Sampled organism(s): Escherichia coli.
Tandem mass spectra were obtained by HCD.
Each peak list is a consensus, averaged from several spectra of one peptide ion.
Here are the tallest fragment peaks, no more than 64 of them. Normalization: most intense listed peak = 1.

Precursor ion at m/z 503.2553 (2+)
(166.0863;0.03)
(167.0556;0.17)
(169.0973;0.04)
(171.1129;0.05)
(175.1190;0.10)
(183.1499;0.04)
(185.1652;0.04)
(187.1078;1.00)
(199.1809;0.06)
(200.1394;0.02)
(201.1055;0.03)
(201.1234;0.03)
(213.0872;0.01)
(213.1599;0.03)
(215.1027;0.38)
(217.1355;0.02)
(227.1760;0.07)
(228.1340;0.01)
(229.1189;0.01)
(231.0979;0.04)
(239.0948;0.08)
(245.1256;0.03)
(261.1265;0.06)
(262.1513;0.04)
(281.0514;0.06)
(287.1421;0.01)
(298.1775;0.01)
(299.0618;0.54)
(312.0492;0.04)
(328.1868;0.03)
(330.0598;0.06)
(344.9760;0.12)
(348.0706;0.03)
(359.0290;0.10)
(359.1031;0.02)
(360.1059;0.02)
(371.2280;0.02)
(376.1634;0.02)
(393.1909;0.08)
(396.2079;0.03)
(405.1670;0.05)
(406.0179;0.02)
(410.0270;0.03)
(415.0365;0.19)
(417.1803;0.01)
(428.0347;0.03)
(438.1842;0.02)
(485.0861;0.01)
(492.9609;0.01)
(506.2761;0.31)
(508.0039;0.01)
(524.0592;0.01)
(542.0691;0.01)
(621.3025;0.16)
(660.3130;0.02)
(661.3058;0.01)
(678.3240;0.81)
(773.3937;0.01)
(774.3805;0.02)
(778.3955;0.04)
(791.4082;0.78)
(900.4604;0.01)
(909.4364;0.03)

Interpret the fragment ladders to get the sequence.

The precursor's neutral mass is 1004.496 Da, given m/z 503.2553 and charge 2+.

y ladder as read from the C-terminus, with water plus a proton (19.018) as the base:
y1 175.1190: +156.1012 = R
y2 262.1513: +87.0323 = S
y3 393.1909: +131.0396 = M
y4 506.2761: +113.0852 = L/I
y5 621.3025: +115.0264 = D
y6 678.3240: +57.0215 = G
y7 791.4082: +113.0842 = L/I
Subtract the last y ion from the whole peptide (MH+): 214.10 = tentatively D + V, order unknown

b ladder from the N-terminus, baseline proton = 1.007:
b2 215.1027: +214.0954 = tentatively D + V, order unknown
b3 328.1868: +113.0841 = L/I

Partial sequence: {214.0954}LGDLMSR. L stands for leucine or isoleucine, which have the same mass.

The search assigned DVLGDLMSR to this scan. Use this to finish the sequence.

214.0954 Da is DV, whose residues add up to 214.095.
Peptide mass: 1004.496 Da (calculated).

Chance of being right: 0.99
Peaks accounted for: y1 (175.1190) | y2 (262.1513) | y3 (393.1909) | y4 (506.2761) | y5 (621.3025) | y6 (678.3240) | y7 (791.4082) | y7²⁺ (396.2079) | b2 (215.1027) | b3 (328.1868) | y2-NH3 (245.1256) | y3-NH3 (376.1634) | y6-H2O (660.3130) | y7-H2O (773.3937) | y7-NH3 (774.3805) | a2 (187.1078) | internal-LG (171.1129) | internal-VL-CO (185.1652) | internal-DL-CO (201.1234) | internal-VL (213.1599) | internal-DL (229.1189) | internal-GDLM (417.1803) | y6-H2O iso1 (661.3058)